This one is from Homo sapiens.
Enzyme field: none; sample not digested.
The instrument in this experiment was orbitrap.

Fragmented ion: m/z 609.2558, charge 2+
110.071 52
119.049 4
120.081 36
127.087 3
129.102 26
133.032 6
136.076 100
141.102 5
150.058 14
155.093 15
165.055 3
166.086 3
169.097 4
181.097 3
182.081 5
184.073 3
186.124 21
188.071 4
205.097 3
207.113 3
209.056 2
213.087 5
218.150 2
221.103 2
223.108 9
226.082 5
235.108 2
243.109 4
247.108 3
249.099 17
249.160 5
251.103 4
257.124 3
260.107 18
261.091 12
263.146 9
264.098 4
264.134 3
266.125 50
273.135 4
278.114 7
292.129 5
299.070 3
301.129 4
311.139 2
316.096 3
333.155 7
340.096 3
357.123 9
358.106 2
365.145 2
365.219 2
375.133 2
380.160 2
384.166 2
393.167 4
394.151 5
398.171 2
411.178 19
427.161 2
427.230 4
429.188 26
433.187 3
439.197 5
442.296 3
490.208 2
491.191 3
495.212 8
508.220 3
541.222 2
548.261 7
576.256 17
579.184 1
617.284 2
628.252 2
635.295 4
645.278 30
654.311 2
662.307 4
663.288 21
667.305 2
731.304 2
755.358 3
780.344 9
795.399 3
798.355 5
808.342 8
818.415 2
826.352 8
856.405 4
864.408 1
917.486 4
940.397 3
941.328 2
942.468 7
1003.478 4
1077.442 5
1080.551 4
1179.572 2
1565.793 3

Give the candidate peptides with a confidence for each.
HQYFSYNQM (almost certain)

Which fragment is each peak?
110.071 is imm(H), 120.081 is imm(F), 136.076 is imm(Y), 150.058 is y_1, 207.113 is FS-CO internal, 223.108 is SY-CO internal, 235.108 is FS internal, 243.109 is NQ internal, 249.099 is b_2-NH3, 251.103 is SY internal, 260.107 is y_2-H2O, 261.091 is y_2-NH3, 264.134 is QY-CO internal, 266.125 is b_2, 278.114 is y_2, 292.129 is QY internal, 311.139 is YF internal, 365.145 is SYN internal, 375.133 is y_3-NH3, 380.160 is YFS-H2O internal, 398.171 is YFS internal, 411.178 is b_3-H2O, 429.188 is b_3, 439.197 is QYF internal, 548.261 is a_4, 576.256 is b_4, 635.295 is a_5, 645.278 is b_5-H2O, 663.288 is b_5, 798.355 is a_6, 808.342 is b_6-H2O, 826.352 is b_6, 940.397 is b_7